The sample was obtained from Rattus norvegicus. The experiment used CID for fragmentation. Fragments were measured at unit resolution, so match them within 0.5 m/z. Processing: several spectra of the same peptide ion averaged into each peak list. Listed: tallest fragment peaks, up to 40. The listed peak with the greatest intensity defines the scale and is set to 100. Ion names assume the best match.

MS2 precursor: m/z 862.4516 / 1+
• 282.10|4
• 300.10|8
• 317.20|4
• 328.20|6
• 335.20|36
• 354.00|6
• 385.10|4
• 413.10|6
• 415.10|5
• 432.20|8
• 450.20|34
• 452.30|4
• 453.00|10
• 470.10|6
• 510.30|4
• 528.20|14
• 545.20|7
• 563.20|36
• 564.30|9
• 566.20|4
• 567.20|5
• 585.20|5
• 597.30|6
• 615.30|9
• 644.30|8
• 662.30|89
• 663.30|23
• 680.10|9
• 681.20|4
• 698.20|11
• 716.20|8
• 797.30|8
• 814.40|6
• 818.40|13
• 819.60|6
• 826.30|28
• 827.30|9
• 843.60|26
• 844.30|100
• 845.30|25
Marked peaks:
300.10 b(3)
335.20 y(3)
450.20 y(4)
528.20 b(5)
563.20 y(5)
564.30 y(5)+i
615.30 b(6)
662.30 y(6)
663.30 y(6)+i
698.20 b(7)-18
716.20 b(7)
844.30 precursor-18
Best match: AEVLDSTK
How sure: confident, 99%
Modifications: none
Share of listed intensity explained: 61%
Protein match: Cytochrome b-c1 complex subunit Rieske, mitochondrial (Uqcrfs1, P20788)
Position in protein: 94-101
Species: Rattus norvegicus